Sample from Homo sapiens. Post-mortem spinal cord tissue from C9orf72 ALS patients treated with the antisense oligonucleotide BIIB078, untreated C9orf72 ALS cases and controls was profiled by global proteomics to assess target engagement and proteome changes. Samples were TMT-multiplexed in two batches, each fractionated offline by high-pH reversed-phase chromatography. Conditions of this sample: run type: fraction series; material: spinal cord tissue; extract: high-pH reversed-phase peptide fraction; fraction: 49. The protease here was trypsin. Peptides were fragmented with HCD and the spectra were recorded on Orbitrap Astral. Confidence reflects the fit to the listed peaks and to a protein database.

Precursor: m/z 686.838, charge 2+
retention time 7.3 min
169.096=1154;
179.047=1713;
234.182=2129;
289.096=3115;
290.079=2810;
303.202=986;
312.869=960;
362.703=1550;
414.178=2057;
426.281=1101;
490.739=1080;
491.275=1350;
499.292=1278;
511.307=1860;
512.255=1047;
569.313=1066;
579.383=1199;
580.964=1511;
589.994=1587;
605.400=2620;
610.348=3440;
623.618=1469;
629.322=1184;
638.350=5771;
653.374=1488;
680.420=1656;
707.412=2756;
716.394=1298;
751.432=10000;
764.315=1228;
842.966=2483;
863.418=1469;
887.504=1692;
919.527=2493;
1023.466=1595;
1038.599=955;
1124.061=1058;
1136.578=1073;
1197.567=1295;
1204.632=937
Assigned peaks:
179.047: y_1 +C[+57.0215]
491.275: b_2 +[+304.2071]-EG
638.350: b_3 +F
751.432: b_4 +I
289.096: y_2-H2O
290.079: y_2-NH3
919.527: b_6-H2O
610.348: a_3
Possible peptides:
1. [+304.2071]-EGFIVSEQC[+57.0215]: 98%
Molecular formula: C53[13C]7H94N12[15N]2O20S
Calculated mass: 1371.6665 Da
Bond coverage: 4 of 8
Organism: Homo sapiens
Precursor neutral mass: 1371.661 Da